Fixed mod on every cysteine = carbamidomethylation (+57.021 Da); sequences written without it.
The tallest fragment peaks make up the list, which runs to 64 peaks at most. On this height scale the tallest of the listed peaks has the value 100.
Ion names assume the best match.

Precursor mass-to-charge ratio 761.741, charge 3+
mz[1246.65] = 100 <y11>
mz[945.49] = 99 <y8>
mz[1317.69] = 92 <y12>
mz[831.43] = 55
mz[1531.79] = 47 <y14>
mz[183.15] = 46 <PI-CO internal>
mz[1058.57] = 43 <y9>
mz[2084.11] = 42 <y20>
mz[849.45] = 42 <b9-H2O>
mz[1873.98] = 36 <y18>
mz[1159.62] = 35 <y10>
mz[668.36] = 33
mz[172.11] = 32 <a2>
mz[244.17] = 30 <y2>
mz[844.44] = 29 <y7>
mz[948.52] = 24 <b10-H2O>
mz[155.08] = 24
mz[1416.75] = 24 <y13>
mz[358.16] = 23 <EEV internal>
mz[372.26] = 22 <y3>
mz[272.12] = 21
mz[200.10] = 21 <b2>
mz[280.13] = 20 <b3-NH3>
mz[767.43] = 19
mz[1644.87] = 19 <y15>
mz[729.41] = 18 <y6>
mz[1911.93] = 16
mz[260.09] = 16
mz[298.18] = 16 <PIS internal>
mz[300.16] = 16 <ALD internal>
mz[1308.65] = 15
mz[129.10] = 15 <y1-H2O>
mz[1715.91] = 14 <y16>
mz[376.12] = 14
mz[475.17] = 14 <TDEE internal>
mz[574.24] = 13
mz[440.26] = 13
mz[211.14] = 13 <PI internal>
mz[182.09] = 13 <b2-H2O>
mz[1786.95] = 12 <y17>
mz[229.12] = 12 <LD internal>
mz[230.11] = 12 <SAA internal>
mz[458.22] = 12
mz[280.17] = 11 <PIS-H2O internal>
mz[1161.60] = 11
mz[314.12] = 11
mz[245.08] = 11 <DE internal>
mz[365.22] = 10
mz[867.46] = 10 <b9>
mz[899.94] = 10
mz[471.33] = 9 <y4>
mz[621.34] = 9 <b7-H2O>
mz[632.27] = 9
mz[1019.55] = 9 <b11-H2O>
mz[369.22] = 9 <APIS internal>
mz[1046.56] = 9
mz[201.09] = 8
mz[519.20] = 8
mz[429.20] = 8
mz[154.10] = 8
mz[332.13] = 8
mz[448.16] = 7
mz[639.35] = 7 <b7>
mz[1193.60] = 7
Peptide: QAPISAALDVASTITDEEVKPK (prob. 0.99)
Modifications: none
Formula: C99H167N25O36
Theoretical neutral mass: 2282.2006 Da
Matched intensity: 74%
Backbone bonds with an ion: 17 of 21
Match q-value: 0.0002
Neutral mass: 2282.201 Da
Residues the ladder does not order: Q1-A2, P3-I4, P21-K22

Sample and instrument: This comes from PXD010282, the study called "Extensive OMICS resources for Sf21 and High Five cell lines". Species listed for the study: Spodoptera frugiperda and Trichoplusia ni. Experimental condition: strain: High Five; material: cells; extract: tryptic peptides, high pH reversed-phase prefractionated; method: MaxQuant Andromeda peak list, HCD FTMS. Proteins were subjected to digestion with trypsin. Charge deconvolution was applied to those fragments whose charge was readable.